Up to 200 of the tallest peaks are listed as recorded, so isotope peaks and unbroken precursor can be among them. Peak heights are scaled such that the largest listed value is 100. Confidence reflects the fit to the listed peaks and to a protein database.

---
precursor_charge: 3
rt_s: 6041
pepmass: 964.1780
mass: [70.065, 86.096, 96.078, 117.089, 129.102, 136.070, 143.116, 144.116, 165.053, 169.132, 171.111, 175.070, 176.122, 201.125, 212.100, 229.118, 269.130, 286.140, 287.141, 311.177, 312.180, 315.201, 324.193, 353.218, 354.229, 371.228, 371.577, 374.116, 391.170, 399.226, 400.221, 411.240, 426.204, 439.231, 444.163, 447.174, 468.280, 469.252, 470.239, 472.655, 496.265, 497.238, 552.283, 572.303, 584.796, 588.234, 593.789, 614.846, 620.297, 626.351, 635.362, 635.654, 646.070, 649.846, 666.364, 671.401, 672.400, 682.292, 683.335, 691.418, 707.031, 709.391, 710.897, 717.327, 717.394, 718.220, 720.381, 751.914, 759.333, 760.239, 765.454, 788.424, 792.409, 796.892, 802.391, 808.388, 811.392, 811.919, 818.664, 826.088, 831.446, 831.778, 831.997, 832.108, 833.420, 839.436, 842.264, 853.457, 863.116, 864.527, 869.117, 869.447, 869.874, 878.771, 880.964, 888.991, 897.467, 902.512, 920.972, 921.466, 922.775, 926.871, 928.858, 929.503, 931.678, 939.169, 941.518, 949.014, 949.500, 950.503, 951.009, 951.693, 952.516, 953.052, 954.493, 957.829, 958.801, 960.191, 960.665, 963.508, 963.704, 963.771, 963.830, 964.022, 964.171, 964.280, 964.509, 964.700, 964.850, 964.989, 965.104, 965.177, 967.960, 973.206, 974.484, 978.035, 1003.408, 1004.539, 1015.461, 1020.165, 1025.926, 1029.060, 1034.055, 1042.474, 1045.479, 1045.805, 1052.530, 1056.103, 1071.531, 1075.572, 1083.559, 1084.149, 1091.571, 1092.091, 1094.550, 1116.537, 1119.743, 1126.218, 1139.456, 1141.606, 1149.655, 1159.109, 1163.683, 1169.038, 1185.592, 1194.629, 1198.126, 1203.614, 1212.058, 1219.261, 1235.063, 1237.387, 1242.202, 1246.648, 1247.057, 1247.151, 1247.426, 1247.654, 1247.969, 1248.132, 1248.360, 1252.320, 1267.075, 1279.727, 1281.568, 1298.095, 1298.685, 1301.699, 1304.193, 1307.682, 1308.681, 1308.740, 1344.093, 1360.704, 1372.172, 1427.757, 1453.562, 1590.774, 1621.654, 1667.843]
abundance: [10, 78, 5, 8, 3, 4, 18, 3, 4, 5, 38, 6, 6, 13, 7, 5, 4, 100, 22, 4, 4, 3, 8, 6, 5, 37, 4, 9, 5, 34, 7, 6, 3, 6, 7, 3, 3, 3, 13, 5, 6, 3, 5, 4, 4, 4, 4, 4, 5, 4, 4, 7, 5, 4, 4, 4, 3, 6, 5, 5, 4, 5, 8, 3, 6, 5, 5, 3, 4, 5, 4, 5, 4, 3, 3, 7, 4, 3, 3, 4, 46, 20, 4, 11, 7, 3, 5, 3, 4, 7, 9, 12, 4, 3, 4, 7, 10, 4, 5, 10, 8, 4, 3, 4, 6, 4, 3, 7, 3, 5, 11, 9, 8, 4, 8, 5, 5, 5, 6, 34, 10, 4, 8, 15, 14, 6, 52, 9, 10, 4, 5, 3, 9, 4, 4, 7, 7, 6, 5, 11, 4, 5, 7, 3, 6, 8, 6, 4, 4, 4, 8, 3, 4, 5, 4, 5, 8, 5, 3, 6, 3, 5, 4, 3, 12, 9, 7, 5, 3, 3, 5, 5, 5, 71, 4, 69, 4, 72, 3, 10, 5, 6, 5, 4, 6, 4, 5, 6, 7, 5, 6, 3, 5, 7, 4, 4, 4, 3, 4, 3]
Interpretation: GLDIPNVDLIIHYELPNSSEIFVHR
Match probability: 90%
Alternative assignments: none close
Modifications: none
Molecular formula: C132H204N34O39
Precursor error: +3.3 ppm
Explained intensity: 39%
From protein: DEAD-box ATP-dependent RNA helicase 53 (L484_017721, W9T057)
Location: 409-433
Observed mass: 2889.512 Da
Order taken from the database: G1-L2, N6-V7, I11-H12, Y13-E14, P16-E20, I21-V23, H24-R25
Peaks accounted for:
y2: 312.180
y5: 671.401
y10: 1185.592
y11: 1298.685
y11^2+: 649.846
y13: 1590.774
y15^2+: 920.972
y17^2+: 1034.055
y18^2+: 1091.571
y20^2+: 1198.126
y21^2+: 1246.648
y23^2+: 1360.704
b2: 171.111
b3: 286.140
b4: 399.226
b7: 709.391
b15^2+: 853.457
y9-NH3: 1071.531
y10-NH3^2+: 584.796
b17-NH3^2+: 950.503
a2: 143.116
a4: 371.228
precursor^3+: 964.171
immonium P: 70.065
immonium L/I: 86.096
b3 M+1: 287.141
y5 M+1: 672.400
b17-NH3^2+ M+1: 951.009
y21^2+ M+1: 1247.151
y21^2+ M+2: 1247.654

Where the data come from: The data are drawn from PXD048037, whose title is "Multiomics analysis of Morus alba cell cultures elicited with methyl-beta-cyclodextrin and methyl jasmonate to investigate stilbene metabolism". The sample was prepared from Morus alba. The sample: material: suspension culture cells; extract: total protein, phenol extraction, tryptic digest; treatment: control (unelicited); time: 24 h. The proteins had been digested by trypsin. Which instrument and fragmentation? 6550 iFunnel Q-TOF LC/MS and CID.